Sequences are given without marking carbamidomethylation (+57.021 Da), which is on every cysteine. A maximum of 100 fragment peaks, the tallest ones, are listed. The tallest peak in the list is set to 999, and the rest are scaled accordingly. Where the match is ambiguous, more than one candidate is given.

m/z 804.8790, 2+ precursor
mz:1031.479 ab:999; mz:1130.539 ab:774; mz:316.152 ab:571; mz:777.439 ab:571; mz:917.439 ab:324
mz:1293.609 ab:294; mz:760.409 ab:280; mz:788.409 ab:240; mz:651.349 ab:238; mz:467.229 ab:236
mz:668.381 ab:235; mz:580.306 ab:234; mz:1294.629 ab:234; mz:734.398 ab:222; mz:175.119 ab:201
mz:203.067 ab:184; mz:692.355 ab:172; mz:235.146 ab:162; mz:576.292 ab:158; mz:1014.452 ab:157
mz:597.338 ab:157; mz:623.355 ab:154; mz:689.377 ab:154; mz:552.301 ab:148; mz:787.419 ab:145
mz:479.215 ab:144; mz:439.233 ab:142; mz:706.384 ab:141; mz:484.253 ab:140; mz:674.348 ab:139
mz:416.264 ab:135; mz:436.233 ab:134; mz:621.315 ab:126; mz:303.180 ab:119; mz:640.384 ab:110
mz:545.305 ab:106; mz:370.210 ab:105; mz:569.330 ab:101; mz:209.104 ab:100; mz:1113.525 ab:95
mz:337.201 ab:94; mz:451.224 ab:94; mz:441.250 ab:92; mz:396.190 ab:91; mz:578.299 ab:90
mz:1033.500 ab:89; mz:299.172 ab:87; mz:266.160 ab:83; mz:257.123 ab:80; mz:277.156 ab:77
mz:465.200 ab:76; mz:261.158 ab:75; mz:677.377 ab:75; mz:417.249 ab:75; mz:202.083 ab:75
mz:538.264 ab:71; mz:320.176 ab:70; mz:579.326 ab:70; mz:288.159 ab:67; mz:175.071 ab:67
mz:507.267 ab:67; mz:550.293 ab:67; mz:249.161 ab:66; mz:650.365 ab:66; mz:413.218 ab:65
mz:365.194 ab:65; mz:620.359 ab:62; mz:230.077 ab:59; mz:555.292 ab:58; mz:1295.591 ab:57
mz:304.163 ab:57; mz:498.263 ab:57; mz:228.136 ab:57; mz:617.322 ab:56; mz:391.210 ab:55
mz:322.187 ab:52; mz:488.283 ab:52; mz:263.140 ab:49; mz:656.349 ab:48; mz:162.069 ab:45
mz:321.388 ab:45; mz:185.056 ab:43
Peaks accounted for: 175.07 -> a2; 175.12 -> y1; 185.06 -> b2-H2O; 203.07 -> b2; 288.16 -> a3; 303.18 -> y2; 316.15 -> b3; 416.26 -> y3; 451.22 -> a4; 479.22 -> b4; 545.31 -> y4; 674.35 -> y5; 917.44 -> y7; 1014.45 -> y8-NH3; 1031.48 -> y8; 1113.53 -> y9-NH3; 1130.54 -> y9; 1293.61 -> y10
Rank 1: SDIYVNNEEEIQR [very strong, 99%]
Bonds covered: 10 of 12

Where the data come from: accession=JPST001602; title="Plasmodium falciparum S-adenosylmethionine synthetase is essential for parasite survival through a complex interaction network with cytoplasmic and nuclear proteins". Conditions of this sample: organism: Plasmodium falciparum; strain: NF54; extract: streptavidin pull-down of biotinylated proteins; method: nanoLC-MS/MS Orbitrap Exploris 480 DDA positive mode. Digest: trypsin. MS/MS fragmentation: HCD.